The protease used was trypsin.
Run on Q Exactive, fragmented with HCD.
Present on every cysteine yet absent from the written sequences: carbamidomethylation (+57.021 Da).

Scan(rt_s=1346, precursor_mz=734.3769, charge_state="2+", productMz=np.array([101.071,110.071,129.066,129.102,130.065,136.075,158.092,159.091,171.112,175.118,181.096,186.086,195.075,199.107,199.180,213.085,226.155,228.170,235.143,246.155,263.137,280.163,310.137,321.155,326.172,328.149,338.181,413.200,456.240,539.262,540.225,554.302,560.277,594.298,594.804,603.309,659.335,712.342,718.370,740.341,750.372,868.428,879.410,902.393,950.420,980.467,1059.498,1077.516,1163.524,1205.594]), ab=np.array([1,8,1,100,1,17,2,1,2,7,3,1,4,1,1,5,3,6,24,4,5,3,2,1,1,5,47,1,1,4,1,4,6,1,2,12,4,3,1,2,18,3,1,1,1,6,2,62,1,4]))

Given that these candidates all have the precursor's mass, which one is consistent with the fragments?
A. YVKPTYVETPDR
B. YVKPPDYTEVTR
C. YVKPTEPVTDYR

Select C (YVKPTEPVTDYR).

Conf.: 99%
Identified fragments:
y1 +R: 175.118
y2 +Y: 338.181
y6: 750.372
y7 +E: 879.410
y8 +T: 980.467
y9 +P: 1077.516
y9++: 539.262
y10 +K: 1205.594
y10++: 603.309
b2 +YV: 263.137
b6: 718.370
y1-NH3: 158.092
y2-NH3: 321.155
y9-H2O: 1059.498
y10-H2O++: 594.298
y10-NH3++: 594.804
a2: 235.143
internal PT-CO: 171.112
internal PT-H2O: 181.096
internal PT: 199.107
internal KP: 226.155
internal VK: 228.170
internal PTE-H2O: 310.137
internal EPV: 326.172
internal PTE: 328.149
internal PVTD: 413.200
internal KPTE: 456.240
imm(Y): 136.075